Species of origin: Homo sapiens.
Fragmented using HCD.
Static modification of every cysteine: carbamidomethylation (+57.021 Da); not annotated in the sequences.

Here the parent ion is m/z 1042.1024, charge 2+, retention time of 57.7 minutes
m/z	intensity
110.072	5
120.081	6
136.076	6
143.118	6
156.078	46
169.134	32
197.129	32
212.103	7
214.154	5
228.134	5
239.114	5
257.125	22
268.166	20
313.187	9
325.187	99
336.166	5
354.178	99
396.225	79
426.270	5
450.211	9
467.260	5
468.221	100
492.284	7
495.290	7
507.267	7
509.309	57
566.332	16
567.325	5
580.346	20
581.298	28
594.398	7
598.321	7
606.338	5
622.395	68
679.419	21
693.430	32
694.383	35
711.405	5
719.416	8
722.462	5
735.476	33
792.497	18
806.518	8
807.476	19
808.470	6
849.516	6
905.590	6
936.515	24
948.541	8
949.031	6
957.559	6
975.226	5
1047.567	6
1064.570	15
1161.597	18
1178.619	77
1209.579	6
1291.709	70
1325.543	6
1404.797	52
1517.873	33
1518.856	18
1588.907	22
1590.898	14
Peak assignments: {"156.078": "y_1 +H", "257.125": "y_2 +T", "354.178": "y_3 +P", "468.221": "y_4 +N", "581.298": "y_5 +L", "694.383": "y_6 +L", "807.476": "y_7 +L", "936.515": "y_8 +E", "1064.570": "y_9 +Q", "1178.619": "y_10 +N", "1291.709": "y_11 +L", "1404.797": "y_12 +L", "1517.873": "y_13 +L", "1588.907": "y_14 +A", "268.166": "b_3 +AVP", "495.290": "b_5 +VQ", "566.332": "b_6 +A", "679.419": "b_7 +L", "792.497": "b_8 +L", "905.590": "b_9 +L", "239.114": "y_2-H2O", "336.166": "y_3-H2O", "450.211": "y_4-H2O", "1047.567": "y_9-NH3", "1161.597": "y_10-NH3", "948.541": "y_17-NH3++", "143.118": "a_2", "169.134": "internal VP-CO", "197.129": "internal VP", "212.103": "internal NP", "228.134": "internal VQ", "313.187": "internal QAL", "325.187": "internal PVQ", "396.225": "internal PVQA", "426.270": "internal QALL", "509.309": "internal PVQAL", "622.395": "internal PVQALL", "110.072": "immonium H"}
Top hit: AVPVQALLLNQELLLNPTH (0.98)
Monoisotopic mass: 2082.1837 Da | Precursor mass error: +3.1 ppm | Intensity explained: 83% | Source protein: Beta-casein (CSN2, P05814) | Protein's organism: Homo sapiens | Observed mass: 2082.190 Da | Stretches of unproven order: A1-P3, V4-Q5